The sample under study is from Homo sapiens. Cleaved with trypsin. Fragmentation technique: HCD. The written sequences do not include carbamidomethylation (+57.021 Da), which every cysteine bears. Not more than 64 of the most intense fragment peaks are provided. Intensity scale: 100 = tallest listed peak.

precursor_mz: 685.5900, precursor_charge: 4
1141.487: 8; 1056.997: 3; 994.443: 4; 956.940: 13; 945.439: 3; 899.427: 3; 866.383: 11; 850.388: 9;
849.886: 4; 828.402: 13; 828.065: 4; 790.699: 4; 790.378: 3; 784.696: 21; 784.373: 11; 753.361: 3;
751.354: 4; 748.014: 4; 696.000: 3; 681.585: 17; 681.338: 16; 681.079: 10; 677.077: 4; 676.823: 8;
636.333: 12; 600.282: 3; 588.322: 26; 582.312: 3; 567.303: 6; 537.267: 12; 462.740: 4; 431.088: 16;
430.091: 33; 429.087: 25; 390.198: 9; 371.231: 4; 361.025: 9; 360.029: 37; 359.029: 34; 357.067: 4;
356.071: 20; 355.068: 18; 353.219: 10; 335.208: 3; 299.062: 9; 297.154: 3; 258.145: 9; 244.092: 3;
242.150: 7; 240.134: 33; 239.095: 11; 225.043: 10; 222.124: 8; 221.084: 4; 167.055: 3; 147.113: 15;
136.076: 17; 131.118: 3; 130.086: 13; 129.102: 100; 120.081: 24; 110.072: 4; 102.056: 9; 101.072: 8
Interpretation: EKIQEAKDVYKEHFQDDVFNEK
Estimated confidence: high
Molecular formula: C122H183N31O41 | Theoretical neutral mass: 2738.3188 Da | Precursor error: +4.4 ppm | Bonds covered: 12 of 21 | From protein: Nicotinamide phosphoribosyltransferase (NAMPT, P43490) | Residues: 78-99 | Taxon: Homo sapiens
Peak annotations:
- y1 +K, 147.113
- y3 +NE, 390.198
- y4 +F, 537.267
- y5 +V, 636.333
- y6 +D, 751.354
- y7 +D, 866.383
- y8 +Q, 994.443
- y13^2, 849.886
- y14^2 +V, 899.427
- y15^2 +D, 956.940
- y19^3, 790.378
- y20^3 +I, 828.065
- b2 +EK, 258.145
- b3 +I, 371.231
- y1-H2O, 129.102
- y1-NH3, 130.086
- b2-H2O, 240.134
- b3-H2O, 353.219
- b8-H2O^2, 462.740
- a1, 102.056
- p-H2O^4, 681.079
- p-NH3^4, 681.338
- immonium Q, 101.072
- immonium H, 110.072
- immonium F, 120.081
- immonium Y, 136.076
- p-NH3^4 isotope, 681.585